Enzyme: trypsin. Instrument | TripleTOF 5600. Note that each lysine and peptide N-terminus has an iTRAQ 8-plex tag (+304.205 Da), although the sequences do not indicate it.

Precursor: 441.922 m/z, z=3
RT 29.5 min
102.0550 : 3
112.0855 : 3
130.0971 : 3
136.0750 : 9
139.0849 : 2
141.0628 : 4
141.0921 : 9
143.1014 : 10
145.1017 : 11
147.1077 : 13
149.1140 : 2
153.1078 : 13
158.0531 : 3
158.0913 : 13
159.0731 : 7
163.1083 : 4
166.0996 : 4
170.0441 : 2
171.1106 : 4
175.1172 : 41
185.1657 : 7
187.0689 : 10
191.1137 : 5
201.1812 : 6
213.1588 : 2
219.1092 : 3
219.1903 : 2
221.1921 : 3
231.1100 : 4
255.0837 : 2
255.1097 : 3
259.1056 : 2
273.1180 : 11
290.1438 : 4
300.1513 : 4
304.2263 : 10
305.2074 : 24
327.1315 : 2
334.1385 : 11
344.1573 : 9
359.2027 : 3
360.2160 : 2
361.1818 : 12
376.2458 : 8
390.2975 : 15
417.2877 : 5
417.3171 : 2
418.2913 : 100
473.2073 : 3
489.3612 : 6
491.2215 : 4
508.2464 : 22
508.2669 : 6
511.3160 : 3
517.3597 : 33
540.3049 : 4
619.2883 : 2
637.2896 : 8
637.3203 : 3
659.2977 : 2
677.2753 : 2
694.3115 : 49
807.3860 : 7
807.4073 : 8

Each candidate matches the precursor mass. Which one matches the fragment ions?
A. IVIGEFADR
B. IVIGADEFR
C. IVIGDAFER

A. How many b and y ions does each candidate match? 9 for A, 6 for B and 6 for C.

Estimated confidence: very strong, 99%
Assigned peaks: {"418.29": "b1", "694.31": "y6", "175.12": "y1", "517.36": "b2", "508.25": "y4", "390.30": "a1", "158.09": "y1-NH3", "361.18": "y3", "334.14": "internal-GEF", "273.12": "y2-NH3", "187.07": "internal-GE", "344.16": "y3-NH3", "637.29": "y5", "807.41": "y7", "489.36": "a2", "300.15": "internal-IGE", "290.14": "y2", "171.11": "internal-IG", "491.22": "y4-NH3", "219.11": "internal-FA", "102.06": "E immonium", "112.09": "R-NH3 immonium", "619.29": "y5-H2O", "213.16": "internal-VI", "677.28": "y6-NH3"}